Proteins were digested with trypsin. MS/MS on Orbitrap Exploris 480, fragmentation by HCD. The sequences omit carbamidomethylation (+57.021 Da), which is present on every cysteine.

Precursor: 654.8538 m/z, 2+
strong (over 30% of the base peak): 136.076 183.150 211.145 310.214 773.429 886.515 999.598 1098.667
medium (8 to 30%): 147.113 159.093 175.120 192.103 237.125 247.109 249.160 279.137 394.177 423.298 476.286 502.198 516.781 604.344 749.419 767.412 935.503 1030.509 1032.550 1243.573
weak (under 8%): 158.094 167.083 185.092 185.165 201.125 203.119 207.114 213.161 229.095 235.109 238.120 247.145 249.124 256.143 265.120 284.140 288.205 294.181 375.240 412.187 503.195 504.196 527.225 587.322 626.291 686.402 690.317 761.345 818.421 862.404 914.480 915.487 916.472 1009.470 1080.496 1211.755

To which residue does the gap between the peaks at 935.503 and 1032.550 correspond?
Spacing 97.047 -> proline (P), residue mass 97.053.

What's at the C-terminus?
Lysine, written K.

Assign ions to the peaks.
147.11 = y1 +K, 294.18 = y2 +F, 749.42 = y6, 935.50 = y7 +W, 1032.55 = y8 +P, 516.78 = y8^2, 249.16 = a2, 527.23 = internal PWNE, 626.29 = internal PWNEV, 136.08 = Y immonium, 159.09 = W immonium

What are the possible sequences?
  YLPWNEVLFK: 99%
Probable co-eluting peptide: YTFMPSAMDFYQTSLR (3+), giving 175.12 = y1, 265.12 = b2, 288.21 = y2, 412.19 = b3, 476.29 = y4, 604.34 = y5, 914.48 = y7